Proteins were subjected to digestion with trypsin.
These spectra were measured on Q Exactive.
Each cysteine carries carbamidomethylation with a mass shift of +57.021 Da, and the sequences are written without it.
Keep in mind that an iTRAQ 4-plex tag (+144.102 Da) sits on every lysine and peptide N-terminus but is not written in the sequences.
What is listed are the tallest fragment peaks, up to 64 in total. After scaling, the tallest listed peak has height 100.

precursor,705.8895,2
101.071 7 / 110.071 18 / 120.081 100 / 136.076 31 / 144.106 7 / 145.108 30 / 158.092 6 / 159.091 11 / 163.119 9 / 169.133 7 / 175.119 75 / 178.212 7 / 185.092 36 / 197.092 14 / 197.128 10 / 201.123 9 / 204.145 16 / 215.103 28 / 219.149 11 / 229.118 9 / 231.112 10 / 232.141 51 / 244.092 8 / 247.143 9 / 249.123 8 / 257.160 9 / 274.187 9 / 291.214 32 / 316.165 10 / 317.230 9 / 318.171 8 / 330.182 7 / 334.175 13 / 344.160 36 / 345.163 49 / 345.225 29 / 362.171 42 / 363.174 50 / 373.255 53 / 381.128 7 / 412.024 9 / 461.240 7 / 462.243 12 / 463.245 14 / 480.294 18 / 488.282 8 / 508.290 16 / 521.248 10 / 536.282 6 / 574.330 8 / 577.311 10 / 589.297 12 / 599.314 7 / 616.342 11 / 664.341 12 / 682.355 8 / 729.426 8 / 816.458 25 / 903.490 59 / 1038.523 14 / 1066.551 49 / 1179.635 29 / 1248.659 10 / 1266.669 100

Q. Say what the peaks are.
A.
  175.119 y1
  274.187 y2
  373.255 y3
  488.282 y4
  616.342 y5
  729.426 y6
  816.458 y7
  903.490 y8
  1066.551 y9
  1179.635 y10
  232.141 b1
  345.225 b2
  508.290 b3
  682.355 b5
  1038.523 b8
  158.092 y1-NH3
  257.160 y2-NH3
  599.314 y5-NH3
  577.311 b4-H2O
  664.341 b5-H2O
  204.145 a1
  317.230 a2
  480.294 a3
  201.123 int(SL)
  215.103 int(DV)
  244.092 int(QD)
  101.071 imm Q
  136.076 imm Y
  145.108 whole tag

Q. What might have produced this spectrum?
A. {"SLYSSLQDVVR": 0.99}

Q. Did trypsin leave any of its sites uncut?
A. It has none.

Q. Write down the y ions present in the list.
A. y1, y2, y3, y4, y5, y6, y7, y8, y9 and y10.